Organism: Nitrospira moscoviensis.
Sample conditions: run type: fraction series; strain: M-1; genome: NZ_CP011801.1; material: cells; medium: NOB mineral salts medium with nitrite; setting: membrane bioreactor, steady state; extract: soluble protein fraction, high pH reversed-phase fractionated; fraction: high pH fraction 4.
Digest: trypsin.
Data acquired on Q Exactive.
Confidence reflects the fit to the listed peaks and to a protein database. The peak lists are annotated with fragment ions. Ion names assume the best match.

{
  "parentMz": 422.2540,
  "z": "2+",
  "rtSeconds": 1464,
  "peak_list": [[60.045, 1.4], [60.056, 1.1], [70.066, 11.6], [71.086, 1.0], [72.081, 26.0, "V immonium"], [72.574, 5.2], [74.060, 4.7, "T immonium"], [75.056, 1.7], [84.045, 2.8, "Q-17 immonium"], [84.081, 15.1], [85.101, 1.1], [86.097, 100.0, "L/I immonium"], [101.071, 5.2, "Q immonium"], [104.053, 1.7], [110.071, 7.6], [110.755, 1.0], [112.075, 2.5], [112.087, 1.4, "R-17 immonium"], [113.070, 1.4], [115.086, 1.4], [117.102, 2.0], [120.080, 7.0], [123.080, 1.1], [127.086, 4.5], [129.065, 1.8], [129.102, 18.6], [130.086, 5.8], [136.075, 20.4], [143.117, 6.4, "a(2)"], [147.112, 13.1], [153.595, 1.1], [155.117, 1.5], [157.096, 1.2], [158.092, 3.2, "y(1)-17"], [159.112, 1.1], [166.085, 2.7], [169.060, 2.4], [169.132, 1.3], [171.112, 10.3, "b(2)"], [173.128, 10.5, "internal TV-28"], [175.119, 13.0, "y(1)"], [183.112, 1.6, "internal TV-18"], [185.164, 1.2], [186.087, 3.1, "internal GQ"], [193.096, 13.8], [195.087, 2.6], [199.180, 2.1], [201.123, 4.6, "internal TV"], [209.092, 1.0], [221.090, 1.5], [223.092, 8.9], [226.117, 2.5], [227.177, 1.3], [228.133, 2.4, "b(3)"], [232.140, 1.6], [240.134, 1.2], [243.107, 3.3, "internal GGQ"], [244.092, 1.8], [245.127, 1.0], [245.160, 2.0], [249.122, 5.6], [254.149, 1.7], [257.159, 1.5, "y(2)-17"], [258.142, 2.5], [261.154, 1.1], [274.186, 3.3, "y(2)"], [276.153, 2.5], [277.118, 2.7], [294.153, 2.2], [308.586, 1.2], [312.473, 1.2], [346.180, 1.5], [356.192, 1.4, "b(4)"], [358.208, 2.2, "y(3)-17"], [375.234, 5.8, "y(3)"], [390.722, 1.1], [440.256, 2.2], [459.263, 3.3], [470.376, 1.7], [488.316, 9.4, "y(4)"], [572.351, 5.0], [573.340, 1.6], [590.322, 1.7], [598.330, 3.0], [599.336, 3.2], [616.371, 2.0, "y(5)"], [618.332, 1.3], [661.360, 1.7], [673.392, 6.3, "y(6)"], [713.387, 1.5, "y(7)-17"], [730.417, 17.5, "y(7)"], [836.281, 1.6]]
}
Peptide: LGGQLTVR 0.99
Modified residues: none
Chemical formula: C36H66N12O11
Monoisotopic mass: 842.4974 Da
Precursor mass error: -4.7 ppm
Matched intensity: 52%
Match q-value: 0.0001
Taxon: Nitrospira moscoviensis
Precursor neutral mass: 842.493 Da